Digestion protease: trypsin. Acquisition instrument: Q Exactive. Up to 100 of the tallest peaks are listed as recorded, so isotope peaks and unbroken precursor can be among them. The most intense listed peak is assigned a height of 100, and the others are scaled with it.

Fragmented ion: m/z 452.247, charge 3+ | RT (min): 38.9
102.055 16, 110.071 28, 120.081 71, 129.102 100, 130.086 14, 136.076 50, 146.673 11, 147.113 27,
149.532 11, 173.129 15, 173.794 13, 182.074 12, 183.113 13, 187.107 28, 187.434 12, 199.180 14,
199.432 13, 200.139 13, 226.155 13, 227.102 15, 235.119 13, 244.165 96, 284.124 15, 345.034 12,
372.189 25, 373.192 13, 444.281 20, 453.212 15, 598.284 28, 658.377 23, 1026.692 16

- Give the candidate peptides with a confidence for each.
  KGEGPEVDVSLPK
Confidence: firm

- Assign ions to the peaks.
  y1-H2O 129.102
y2 244.165
b6 598.284
y1 147.113
b4 372.189
y6 658.377
y4 444.281
imm E 102.055
internal EGP 284.124
y1-NH3 130.086
b5(2+) 235.119
y2-H2O 226.155
b4+i 373.192

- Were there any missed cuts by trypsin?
  Missed cleavage count: 1; located after K1.

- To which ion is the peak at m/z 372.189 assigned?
  Identity of m/z 372.189: b4 - the first 4 residues (KGEG), charge 1+.

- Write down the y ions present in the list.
  y1, y2, y4 and y6.

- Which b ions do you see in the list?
  b4, b5 and b6.